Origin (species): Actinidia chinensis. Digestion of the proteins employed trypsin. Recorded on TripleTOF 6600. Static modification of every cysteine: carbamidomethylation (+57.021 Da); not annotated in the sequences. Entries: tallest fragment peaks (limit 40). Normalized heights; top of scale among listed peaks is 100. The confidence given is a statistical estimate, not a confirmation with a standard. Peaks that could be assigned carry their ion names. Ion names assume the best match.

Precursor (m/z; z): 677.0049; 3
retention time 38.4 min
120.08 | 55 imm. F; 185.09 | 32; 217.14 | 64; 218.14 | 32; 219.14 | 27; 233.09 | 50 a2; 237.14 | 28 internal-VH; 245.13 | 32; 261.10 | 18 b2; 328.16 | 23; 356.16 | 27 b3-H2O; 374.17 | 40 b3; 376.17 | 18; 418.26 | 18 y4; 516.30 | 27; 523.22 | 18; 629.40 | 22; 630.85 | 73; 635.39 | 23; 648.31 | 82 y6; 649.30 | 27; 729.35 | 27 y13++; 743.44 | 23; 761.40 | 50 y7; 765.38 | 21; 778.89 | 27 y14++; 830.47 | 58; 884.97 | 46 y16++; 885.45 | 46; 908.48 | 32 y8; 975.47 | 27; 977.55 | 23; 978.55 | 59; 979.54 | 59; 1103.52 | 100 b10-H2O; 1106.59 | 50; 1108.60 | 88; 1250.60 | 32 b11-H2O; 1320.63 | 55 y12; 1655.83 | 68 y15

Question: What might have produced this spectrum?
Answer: EMIVVHPDAEFLDDITGK
Conf.: 0.99
Probable co-eluting peptide: MLEFSNIEVLR [z=2] - b2 = 245.13, y5 = 629.40, y6 = 743.44, y7 = 830.47, y9 = 1106.59